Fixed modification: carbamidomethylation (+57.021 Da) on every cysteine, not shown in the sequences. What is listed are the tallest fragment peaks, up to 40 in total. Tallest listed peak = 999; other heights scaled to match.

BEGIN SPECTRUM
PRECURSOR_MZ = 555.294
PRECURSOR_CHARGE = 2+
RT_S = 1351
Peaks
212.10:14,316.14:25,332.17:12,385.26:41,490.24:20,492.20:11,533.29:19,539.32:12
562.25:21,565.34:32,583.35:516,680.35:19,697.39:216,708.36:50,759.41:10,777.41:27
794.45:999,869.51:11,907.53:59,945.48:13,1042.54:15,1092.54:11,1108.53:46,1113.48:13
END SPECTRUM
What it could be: {"SDLPNPTPLR": "firm, 99%"}
Mods: none | Elemental formula: C48H80N14O16 | Calculated mass: 1108.5877 Da | Bonds covered: 5 of 9 | From protein: Carnitine O-acetyltransferase, mitochondrial (PDIGIT_LOCUS4247, A0A9W4U855) | Taxon: Periconia digitata | Observed mass: 1108.573 Da
Ion assignments:
y3 385.26
y5 583.35
y6 697.39
y7 794.45
y8 907.53
b3 316.14
y5-H2O 565.34
y6-NH3 680.35
y7-NH3 777.41
int PN 212.10

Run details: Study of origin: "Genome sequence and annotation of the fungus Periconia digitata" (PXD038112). organism=Periconia digitata. Sample details: strain: Y3 (CNCM I-4278); material: mycelium. The digestion used trypsin. Acquisition was done on timsTOF Pro.